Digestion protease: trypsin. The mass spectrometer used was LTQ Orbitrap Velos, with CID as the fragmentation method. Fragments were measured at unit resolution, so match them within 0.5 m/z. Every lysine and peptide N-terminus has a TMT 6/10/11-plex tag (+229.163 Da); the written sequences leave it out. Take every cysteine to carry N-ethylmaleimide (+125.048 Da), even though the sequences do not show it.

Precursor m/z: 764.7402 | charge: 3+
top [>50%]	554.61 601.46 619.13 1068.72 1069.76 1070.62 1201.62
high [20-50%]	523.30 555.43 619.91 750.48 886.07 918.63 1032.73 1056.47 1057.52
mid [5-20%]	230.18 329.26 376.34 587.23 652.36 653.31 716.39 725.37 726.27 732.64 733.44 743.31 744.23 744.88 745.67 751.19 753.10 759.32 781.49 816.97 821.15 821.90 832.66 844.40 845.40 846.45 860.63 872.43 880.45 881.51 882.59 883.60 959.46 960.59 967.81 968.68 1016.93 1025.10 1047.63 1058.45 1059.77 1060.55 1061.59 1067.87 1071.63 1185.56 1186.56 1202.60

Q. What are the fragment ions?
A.
- 376.34: y(1)
- 523.30: y(2)
- 554.61: y(7)^2
- 619.13: y(8)^2
- 652.36: y(3)
- 725.37: b(4)-18 or y(10)^2
- 743.31: b(4)
- 744.23: b(4) isotope
- 781.49: y(4)
- 821.15: b(12)^2
- 844.40: b(5)
- 880.45: y(5)
- 882.59: y(13)^2
- 959.46: b(14)^2
- 1056.47: b(7)
- 1185.56: b(8)

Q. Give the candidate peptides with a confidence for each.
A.
  CATITPDEARVEEFK, high

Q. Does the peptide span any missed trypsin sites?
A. 1, on the C-terminal side of R10.

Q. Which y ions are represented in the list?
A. y1, y2, y3, y4, y5, y7, y8 and y13.

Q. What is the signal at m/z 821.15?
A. mz=821.15; ion=b(12)^2; description=the first 12 residues (CATITPDEARVE), charge 2+